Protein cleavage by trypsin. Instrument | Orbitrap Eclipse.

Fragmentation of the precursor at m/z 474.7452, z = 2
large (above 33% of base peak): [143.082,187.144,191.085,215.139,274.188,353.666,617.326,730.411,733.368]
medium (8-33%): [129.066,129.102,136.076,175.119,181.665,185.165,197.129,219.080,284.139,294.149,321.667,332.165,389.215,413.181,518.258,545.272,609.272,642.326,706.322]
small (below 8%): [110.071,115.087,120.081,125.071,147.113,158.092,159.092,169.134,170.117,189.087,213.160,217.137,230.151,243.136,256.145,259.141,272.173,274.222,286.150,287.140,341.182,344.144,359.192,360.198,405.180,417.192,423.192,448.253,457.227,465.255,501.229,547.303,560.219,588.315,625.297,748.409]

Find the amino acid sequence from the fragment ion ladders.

Precursor neutral mass is 947.476 Da (m/z 474.7452, charge state 2+).

The y ladder begins at 19.018 (water plus a proton) and is read from the C-terminus:
y1 175.119: +156.101 = R
y2 274.188: +99.069 = V
y3 389.215: +115.027 = D
y4 518.258: +129.043 = E
y5 617.326: +99.068 = V
y6 730.411: +113.085 = L/I
Taking the last y ion from MH+ leaves 218.07 = a gap that fits A + M(+15.99), or M + S (order open)

Reading from the N-terminal end, the b series starts at a proton (1.007):
b2 219.080: +218.073 = a gap that fits A + M(+15.99), or M + S (order open)
b3 332.165: +113.085 = L/I

Together the steps give <218.073>LVEDVR, with each open stretch written as its mass. L stands for leucine or isoleucine, which have the same mass.

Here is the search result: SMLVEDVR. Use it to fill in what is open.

The gap of 218.073 is SM, calculated 218.073.
Total: 947.475 Da calculated, 947.476 Da from the precursor.

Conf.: 99%
Fragment ions:
y(1)-NH3: 158.092
y(1): 175.119
a(2): 191.085
b(2): 219.080
y(2): 274.188
b(3): 332.165
int. VED: 344.144
y(3): 389.215
int. LVED: 457.227
y(4)-NH3: 501.229
y(4): 518.258
y(5): 617.326
y(6): 730.411